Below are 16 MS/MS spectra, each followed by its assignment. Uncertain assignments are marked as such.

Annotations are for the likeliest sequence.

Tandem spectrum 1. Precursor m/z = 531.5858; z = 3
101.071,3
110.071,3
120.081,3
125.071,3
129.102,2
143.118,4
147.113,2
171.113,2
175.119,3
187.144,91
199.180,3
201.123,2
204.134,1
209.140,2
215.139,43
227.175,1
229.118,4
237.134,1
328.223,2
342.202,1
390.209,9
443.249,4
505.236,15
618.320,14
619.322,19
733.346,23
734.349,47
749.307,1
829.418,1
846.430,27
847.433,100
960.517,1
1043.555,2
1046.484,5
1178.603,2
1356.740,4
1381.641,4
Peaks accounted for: 147.113 y1 | 1046.484 y8 | 1381.641 y11 | 129.102 y1-18 | 110.071 imm. H | 120.081 imm. F
Sequence: NPPTHPSYFEM(+31.99)IK
Assignment confidence: 0.35
Could also be: another sequence or form (confidence 0.65)

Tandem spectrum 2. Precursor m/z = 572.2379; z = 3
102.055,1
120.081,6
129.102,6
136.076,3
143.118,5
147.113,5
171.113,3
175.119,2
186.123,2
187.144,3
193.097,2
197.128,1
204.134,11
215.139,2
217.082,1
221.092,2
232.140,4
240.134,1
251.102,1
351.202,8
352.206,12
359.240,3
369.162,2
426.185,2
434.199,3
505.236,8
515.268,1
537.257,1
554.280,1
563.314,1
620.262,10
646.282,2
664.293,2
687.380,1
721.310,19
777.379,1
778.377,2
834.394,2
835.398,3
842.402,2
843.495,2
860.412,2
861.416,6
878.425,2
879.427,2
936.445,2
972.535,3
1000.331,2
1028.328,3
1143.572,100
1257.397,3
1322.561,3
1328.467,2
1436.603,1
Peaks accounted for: 175.119 y1 | 359.240 y3 | 687.380 y6 | 1322.561 y11 | 1436.603 y12 | 1028.328 b8 | 1257.397 b10 | 251.102 a2 | 1000.331 a8 | 102.055 imm. E | 136.076 imm. Y
Sequence: DYNPEQNEDNVLAR with a calcium ion in place of two protons (+37.947 Da); the site is not settled
Assignment confidence: 0.40
Could also be: another sequence or form (confidence 0.60)

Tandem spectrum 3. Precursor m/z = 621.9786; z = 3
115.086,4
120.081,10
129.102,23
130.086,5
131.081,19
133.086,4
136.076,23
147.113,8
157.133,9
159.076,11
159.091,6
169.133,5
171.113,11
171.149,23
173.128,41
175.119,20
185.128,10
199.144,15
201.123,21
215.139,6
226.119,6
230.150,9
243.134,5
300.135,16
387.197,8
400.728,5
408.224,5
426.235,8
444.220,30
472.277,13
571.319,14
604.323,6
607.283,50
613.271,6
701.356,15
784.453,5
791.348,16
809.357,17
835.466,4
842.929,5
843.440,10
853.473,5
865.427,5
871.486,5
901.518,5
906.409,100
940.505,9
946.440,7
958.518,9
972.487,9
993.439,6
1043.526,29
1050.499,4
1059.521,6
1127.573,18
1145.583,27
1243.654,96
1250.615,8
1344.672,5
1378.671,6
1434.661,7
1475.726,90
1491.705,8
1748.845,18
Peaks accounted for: 175.119 y1 | 571.319 y5 | 171.113 b2 | 230.150 a3
Sequence: IGSLM(+15.99)DVQ(+0.98)TSKDPEGLR as its M+1 isotope
Assignment confidence: 0.25
Could also be: IGSLM(+15.99)DVQTSKDPEGLR as its M+2 isotope (confidence 0.25); GIAM(+15.99)TC(+57.02)SIC(+57.02)KSIKHNK (confidence 0.05); another sequence or form (confidence 0.45)

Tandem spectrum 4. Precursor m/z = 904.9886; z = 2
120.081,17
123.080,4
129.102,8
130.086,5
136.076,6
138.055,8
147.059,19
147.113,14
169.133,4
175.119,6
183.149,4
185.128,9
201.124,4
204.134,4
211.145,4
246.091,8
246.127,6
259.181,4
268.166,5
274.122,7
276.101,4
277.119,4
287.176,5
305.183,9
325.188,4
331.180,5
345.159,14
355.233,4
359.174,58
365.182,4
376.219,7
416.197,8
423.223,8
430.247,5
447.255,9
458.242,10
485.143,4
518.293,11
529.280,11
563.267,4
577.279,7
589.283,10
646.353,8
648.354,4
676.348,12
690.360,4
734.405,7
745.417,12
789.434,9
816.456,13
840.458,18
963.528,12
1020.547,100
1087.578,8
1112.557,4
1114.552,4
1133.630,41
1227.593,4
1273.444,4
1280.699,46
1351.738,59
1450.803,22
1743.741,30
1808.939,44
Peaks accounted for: 147.113 y1 | 204.134 y2 | 305.183 y3 | 376.219 y4 | 447.255 y5 | 518.293 y6 | 646.353 y7 | 745.417 y8 | 816.456 y9 | 963.528 y10 | 1020.547 y11 | 1133.630 y12 | 1280.699 y13 | 1351.738 y14 | 1450.803 y15 | 359.174 b3 | 458.242 b4 | 529.280 b5 | 676.348 b6 | 789.434 b7 | 130.086 y1-17 | 129.102 a1 | 331.180 a3 | 430.247 a4 | 648.354 a6 | 120.081 imm. F
Sequence: (+43.01)-LAMVAFLGFAVQAAATGK
Assignment confidence: 0.55
Could also be: another sequence or form (confidence 0.45)

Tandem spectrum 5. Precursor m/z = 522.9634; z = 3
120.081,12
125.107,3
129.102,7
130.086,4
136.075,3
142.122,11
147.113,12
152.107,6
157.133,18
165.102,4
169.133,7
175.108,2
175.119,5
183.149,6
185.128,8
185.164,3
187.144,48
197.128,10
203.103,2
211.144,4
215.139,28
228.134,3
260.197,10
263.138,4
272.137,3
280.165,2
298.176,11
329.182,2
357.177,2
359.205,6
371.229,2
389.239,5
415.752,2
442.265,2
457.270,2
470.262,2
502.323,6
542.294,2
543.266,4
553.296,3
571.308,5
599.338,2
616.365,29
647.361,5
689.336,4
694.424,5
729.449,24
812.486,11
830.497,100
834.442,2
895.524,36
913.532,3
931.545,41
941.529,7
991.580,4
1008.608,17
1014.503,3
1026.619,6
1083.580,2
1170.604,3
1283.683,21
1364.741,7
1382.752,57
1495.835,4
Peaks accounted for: 175.119 y1 | 359.205 y3 | 689.336 y5 | 1014.503 y8 | 1170.604 y9 | 1283.683 y10 | 1382.752 y11 | 1495.835 y12 | 185.128 b2 | 543.266 y4-18 | 272.137 y4-18^2+ | 1364.741 y11-18 | 157.133 a2 | 357.177 internal LDQ
Sequence: ALVIRPLDQW(+15.99)PSR
Assignment confidence: 0.60
Could also be: another sequence or form (confidence 0.40)

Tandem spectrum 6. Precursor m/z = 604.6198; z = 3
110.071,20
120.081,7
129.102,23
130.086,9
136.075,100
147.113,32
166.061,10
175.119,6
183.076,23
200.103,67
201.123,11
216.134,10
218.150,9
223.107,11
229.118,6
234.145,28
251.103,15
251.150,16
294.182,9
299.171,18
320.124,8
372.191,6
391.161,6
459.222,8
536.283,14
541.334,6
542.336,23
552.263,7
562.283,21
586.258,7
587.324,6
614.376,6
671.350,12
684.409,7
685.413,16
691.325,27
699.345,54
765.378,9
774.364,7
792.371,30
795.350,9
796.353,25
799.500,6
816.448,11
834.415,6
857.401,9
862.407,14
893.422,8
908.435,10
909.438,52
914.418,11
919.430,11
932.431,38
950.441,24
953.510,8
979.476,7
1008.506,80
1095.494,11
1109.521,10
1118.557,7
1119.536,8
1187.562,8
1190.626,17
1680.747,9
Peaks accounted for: -
Sequence: none found

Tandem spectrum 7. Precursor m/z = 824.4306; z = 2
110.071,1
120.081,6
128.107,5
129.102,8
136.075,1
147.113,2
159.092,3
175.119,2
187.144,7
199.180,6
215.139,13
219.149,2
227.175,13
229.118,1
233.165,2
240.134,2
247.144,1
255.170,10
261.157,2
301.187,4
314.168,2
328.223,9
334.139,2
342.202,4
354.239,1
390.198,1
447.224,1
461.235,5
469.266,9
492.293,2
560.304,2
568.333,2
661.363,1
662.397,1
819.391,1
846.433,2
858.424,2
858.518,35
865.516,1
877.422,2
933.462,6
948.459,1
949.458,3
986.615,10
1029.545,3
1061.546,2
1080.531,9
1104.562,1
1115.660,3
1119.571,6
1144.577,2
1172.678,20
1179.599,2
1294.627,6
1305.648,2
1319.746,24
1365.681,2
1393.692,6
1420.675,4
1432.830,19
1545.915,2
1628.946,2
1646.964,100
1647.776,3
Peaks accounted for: 147.113 y1 | 261.157 y2 | 390.198 y3 | 461.235 y4 | 560.304 y5 | 846.433 y8 | 933.462 y9 | 1080.531 y10 | 1179.599 y11 | 1294.627 y12 | 1393.692 y13 | 255.170 b2 | 354.239 b3 | 469.266 b4 | 568.333 b5 | 129.102 y1-18 | 128.107 a1 | 227.175 a2 | 120.081 imm. F
Sequence: (+42.01)-LVVDVFSNTAVAENK
Assignment confidence: 0.85
Could also be: another sequence or form (confidence 0.15)
Mods: acetylation on the N-terminus; Mass error: -3.0 ppm; Bond coverage: 11 of 14

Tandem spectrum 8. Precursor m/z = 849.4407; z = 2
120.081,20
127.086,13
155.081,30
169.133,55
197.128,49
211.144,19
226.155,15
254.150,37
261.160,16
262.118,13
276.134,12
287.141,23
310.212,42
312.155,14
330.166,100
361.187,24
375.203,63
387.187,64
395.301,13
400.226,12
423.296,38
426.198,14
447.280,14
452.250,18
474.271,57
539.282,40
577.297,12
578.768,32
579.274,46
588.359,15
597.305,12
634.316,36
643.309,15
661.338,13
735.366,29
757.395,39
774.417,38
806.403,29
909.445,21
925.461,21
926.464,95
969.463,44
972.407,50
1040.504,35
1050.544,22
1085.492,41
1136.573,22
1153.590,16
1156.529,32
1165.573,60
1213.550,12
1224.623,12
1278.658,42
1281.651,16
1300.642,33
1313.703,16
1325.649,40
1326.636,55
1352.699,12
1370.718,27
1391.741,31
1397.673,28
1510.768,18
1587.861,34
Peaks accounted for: 330.166 y3 | 387.187 y4 | 925.461 y9 | 261.160 b2 | 375.203 b3 | 474.271 b4 | 312.155 y3-18 | 120.081 imm. F
Sequence: IFNVLGEPVDNLGPVD
Assignment confidence: 0.90
Mods: none; Mass error: -0.2 ppm; Bond coverage: 6 of 15

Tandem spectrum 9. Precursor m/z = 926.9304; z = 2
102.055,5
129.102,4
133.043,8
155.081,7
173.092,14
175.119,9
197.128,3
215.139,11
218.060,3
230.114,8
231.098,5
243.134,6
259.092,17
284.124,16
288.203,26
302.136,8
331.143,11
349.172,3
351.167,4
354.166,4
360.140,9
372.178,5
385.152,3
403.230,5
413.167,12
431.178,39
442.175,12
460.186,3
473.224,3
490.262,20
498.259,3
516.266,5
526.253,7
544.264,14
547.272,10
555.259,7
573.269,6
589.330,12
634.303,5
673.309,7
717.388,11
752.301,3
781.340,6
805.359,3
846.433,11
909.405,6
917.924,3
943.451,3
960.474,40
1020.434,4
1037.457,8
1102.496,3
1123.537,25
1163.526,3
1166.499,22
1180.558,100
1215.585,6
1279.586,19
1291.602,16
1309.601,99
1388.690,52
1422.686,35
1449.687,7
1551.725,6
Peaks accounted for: 349.172 y3 | 547.272 y5 | 634.303 y6 | 781.340 y7 | 909.405 y8 | 1037.457 y9 | 1166.499 y10 | 1279.586 y11 | 1449.687 y13 | 805.359 y14^2+ | 243.134 b2 | 460.186 b4 | 573.269 b5 | 943.451 b8 | 129.102 y1-18 | 1020.434 y9-17 | 1102.496 y10-64 | 1215.585 y11-64 | 385.152 b3-18 | 442.175 b4-18 | 555.259 b5-18 | 102.055 a1 | 215.139 a2 | 133.043 imm. C(cam)
Sequence: EIC(+57.02)GLLEQQM(+15.99)SPTSDK as its M+1 isotope
Assignment confidence: 0.99
Mods: carbamidomethylation on C3 and oxidation on M10; Bond coverage: 11 of 15

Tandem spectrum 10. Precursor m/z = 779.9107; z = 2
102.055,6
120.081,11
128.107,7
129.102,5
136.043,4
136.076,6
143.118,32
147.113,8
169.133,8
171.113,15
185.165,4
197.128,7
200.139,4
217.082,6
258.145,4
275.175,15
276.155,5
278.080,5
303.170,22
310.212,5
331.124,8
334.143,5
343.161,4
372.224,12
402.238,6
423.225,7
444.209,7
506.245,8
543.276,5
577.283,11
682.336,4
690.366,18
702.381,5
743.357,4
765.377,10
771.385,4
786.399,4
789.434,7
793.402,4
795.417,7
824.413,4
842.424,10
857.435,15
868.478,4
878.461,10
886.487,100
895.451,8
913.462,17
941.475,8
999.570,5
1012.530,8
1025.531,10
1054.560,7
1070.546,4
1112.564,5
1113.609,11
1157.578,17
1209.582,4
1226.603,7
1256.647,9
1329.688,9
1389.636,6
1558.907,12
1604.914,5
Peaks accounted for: 147.113 y1 | 372.224 y3 | 786.399 y7 | 857.435 y8 | 1070.546 y10 | 1157.578 y11 | 1256.647 y12 | 303.170 b2 | 402.238 b3 | 702.381 b6 | 129.102 y1-18 | 258.145 y2-17 | 941.475 b9-18 | 1054.560 b10-18 | 128.107 a1 | 120.081 imm. F
Sequence: (+42.01)-IFVSNVAADLDPQK
Assignment confidence: 0.80
Could also be: another sequence or form (confidence 0.20)

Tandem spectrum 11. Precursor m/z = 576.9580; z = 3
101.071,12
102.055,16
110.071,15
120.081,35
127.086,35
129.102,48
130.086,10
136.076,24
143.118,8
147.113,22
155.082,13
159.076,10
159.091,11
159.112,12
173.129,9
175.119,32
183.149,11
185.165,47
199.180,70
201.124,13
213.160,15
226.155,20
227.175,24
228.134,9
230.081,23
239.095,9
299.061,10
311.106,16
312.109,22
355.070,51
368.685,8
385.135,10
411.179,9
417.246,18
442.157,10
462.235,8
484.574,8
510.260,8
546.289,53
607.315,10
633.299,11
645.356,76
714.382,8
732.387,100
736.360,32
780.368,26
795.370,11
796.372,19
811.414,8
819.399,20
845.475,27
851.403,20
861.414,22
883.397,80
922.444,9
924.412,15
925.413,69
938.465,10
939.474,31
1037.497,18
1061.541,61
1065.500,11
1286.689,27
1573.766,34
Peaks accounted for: 175.119 y1 | 417.246 y3 | 546.289 y4 | 645.356 y5 | 732.387 y6 | 845.475 y7 | 213.160 b2 | 607.315 b5 | 736.360 b6 | 368.685 b6^2+ | 883.397 b7 | 714.382 y6-18 | 819.399 b7-64 | 1065.500 b9-18 | 185.165 a2 | 101.071 imm. Q | 102.055 imm. E | 110.071 imm. H
Sequence: VLHEQEM(+15.99)LSVELER as its M+1 isotope
Assignment confidence: 0.90
Mods: oxidation on M7; Bond coverage: 9 of 13

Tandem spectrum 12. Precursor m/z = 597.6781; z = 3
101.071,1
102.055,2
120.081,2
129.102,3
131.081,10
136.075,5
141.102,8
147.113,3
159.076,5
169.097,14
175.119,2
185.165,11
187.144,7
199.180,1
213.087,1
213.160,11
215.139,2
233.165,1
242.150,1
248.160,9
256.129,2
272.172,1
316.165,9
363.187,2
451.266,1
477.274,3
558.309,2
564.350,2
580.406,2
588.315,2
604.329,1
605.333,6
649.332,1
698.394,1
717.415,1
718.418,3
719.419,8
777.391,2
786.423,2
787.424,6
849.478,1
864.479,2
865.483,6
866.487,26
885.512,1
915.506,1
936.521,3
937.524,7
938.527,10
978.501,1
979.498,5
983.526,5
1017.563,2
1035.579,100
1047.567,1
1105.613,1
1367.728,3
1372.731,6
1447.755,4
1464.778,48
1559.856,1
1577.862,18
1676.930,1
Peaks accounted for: 147.113 y1 | 605.333 y5 | 718.418 y6 | 129.102 y1-18 | 588.315 y5-17 | 978.501 y8-17 | 136.075 imm. Y
Sequence: TVVIRNINYITSNRK
Assignment confidence: 0.35
Could also be: another sequence or form (confidence 0.65)

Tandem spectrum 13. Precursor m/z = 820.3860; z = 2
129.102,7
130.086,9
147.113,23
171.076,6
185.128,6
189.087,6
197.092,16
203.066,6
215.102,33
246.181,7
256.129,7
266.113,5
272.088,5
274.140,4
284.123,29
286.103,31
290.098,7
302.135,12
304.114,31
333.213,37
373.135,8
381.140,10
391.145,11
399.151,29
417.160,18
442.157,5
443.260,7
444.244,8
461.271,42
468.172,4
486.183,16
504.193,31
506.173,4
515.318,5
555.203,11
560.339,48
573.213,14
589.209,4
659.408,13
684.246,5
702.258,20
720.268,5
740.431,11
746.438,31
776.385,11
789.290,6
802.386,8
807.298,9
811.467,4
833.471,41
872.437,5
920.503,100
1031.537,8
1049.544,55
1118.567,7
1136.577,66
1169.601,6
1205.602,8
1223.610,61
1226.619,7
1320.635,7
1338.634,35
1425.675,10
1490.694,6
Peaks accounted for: 147.113 y1 | 246.181 y2 | 333.213 y3 | 461.271 y4 | 560.339 y5 | 659.408 y6 | 746.438 y7 | 833.471 y8 | 920.503 y9 | 1049.544 y10 | 1136.577 y11 | 1223.610 y12 | 1338.634 y13 | 1425.675 y14 | 215.102 b2 | 302.135 b3 | 417.160 b4 | 504.193 b5 | 720.268 b7 | 807.298 b8 | 129.102 y1-18 | 130.086 y1-17 | 443.260 y4-18 | 444.244 y4-17 | 1031.537 y10-18 | 1118.567 y11-18 | 1205.602 y12-18 | 1320.635 y13-18 | 197.092 b2-18 | 284.123 b3-18 | 399.151 b4-18 | 486.183 b5-18 | 573.213 b6-18 | 702.258 b7-18 | 789.290 b8-18 | 274.140 a3 | 171.076 internal TS-18 | 189.087 internal TS | 203.066 internal SD | 272.088 internal SDS-18 | 286.103 internal TSD-18 | 290.098 internal SDS | 304.114 internal TSD | 391.145 internal TSDS
Sequence: (+42.01)-ATSDSSESSSVVQSVK
Assignment confidence: 0.80
Could also be: another sequence or form (confidence 0.20)

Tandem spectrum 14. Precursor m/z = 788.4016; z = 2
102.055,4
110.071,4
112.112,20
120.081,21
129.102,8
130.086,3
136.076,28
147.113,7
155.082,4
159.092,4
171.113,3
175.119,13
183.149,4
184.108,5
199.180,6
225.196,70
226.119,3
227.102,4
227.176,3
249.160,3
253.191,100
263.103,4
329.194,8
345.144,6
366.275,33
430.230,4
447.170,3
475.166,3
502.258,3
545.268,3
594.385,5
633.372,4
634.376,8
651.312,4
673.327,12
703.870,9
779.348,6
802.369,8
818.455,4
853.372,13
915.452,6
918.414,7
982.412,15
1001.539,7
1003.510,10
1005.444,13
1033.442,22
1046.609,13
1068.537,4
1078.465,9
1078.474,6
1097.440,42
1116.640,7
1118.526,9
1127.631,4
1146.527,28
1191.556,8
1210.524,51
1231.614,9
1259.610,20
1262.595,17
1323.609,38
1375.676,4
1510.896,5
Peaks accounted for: 175.119 y1 | 651.312 y5 | 853.372 y7 | 982.412 y8 | 1097.440 y9 | 1210.524 y10 | 1323.609 y11 | 253.191 b2 | 366.275 b3 | 594.385 b5 | 918.414 y8-64 | 1033.442 y9-64 | 1146.527 y10-64 | 1259.610 y11-64 | 112.112 a1 | 225.196 a2 | 199.180 internal LI-28 | 227.176 internal LI | 102.055 imm. E
Sequence: (+26.02)-LLILDESDEM(+15.99)LSR
Assignment confidence: 0.80
Could also be: another sequence or form (confidence 0.20)

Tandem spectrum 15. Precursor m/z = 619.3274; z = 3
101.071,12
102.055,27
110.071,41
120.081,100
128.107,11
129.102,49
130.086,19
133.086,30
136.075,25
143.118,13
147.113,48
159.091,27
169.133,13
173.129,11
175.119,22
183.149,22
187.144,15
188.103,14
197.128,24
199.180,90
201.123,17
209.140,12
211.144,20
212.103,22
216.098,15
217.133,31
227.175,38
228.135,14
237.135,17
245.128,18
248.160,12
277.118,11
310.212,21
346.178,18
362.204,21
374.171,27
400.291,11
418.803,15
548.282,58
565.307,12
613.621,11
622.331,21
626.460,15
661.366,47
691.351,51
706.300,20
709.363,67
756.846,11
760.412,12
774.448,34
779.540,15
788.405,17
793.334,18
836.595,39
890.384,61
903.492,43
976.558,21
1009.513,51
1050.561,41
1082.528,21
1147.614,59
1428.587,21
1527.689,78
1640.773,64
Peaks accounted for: -
Sequence: no confident match

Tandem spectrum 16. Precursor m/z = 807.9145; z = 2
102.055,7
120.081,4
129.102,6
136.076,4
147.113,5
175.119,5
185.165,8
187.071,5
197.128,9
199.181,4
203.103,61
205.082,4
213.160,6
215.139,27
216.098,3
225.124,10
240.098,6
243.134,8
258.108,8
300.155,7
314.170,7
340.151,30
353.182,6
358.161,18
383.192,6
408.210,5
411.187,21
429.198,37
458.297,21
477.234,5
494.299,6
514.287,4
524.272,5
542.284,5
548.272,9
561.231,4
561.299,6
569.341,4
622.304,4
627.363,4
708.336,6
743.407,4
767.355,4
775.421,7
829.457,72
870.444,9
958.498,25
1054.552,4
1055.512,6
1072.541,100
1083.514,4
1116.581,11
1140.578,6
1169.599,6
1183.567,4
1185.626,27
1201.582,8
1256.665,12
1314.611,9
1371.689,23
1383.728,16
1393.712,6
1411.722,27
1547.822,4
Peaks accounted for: 147.113 y1 | 458.297 y4 | 1116.581 y10 | 258.108 b2 | 129.102 y1-18 | 240.098 b2-18 | 353.182 b3-18 | 102.055 a1
Sequence: EQLQTDDIDVPLTK
Assignment confidence: 0.65
Could also be: LEDALWAYRTTFK as its M+1 isotope (confidence 0.05); another sequence or form (confidence 0.30)

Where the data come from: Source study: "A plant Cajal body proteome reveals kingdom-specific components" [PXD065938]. Species: Nicotiana benthamiana. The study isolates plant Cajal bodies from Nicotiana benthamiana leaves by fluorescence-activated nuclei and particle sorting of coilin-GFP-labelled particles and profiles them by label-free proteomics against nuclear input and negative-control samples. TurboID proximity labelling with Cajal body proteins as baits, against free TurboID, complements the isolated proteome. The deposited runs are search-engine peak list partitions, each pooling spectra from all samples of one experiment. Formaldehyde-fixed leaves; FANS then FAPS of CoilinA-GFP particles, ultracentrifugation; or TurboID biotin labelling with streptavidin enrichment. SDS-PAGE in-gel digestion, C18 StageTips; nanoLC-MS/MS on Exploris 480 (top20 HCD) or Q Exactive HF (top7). The digesting enzyme was trypsin. Fragment m/z values are singly charged equivalents where a charge could be assigned, and as recorded otherwise.